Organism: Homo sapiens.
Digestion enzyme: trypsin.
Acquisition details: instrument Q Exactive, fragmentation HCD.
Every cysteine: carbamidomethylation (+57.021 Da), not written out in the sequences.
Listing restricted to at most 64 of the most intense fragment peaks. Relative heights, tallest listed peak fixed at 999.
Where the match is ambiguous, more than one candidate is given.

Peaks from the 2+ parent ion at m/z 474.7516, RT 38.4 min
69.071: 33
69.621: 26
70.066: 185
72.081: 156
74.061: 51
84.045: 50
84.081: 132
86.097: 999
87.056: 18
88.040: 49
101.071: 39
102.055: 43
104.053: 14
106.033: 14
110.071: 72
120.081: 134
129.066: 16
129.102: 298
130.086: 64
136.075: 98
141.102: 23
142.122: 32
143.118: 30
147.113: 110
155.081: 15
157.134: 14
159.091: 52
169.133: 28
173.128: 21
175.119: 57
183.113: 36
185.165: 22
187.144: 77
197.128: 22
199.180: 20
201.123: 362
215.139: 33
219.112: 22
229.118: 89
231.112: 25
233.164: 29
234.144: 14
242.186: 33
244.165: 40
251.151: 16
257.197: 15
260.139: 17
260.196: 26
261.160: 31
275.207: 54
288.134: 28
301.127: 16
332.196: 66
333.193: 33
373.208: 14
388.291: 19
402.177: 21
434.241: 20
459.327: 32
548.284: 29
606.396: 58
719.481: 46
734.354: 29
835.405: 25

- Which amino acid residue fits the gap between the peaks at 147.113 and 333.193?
  The separation is 186.080, consistent with tryptophan (W) at residue mass 186.079.

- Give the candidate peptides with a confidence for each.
  ITWNTWK
Estimated probability: 99%

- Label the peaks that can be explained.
  m/z 74.06: immonium T
m/z 84.08: immonium K-NH3
m/z 86.10: immonium L/I
m/z 87.06: immonium N
m/z 129.10: y1-H2O
m/z 130.09: y1-NH3
m/z 147.11: y1
m/z 159.09: immonium W
m/z 187.14: a2
m/z 197.13: b2-H2O
m/z 215.14: b2
m/z 333.19: y2
m/z 402.18: int. TWN
m/z 434.24: y3
m/z 548.28: y4
m/z 734.35: y5
m/z 835.41: y6

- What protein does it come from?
  NIF3-like protein 1 (NIF3L1, Q9GZT8), residues 103 to 109.